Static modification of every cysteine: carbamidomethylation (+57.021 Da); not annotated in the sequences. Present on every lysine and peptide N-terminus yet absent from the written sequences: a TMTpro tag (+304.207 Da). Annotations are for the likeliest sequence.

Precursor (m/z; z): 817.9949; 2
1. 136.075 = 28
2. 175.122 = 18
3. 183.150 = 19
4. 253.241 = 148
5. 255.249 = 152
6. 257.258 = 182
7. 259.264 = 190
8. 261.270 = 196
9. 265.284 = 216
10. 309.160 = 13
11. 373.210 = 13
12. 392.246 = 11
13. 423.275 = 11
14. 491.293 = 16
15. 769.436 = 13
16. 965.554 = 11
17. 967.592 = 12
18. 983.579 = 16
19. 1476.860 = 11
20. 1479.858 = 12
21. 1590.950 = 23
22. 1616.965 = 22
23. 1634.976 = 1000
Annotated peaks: 175.12 y1 +R, 967.59 y9, 392.25 b1 +S, 769.44 b4 +LYT, 983.58 b6 +LT, 965.55 b6-18, 1634.98 parent, 136.08 imm Y
Peptide matches:
- SLYTLTPLLGPR (0.90)
Bonds covered: 5 of 11; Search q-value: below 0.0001; Measured neutral mass: 1633.975 Da; Residues whose order the peaks leave open: L2-Y3, L5-T6, P7-P11

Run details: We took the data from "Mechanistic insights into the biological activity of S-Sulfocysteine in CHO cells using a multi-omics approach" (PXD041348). Species of origin: Cricetulus griseus. Sample conditions: run type: fraction series; strain: CHO-K1 GS; material: cells; extract: tryptic peptides, high pH reversed-phase fraction; fraction: fraction 4. The digesting enzyme was trypsin. The experiment used timsTOF Pro as its mass spectrometer.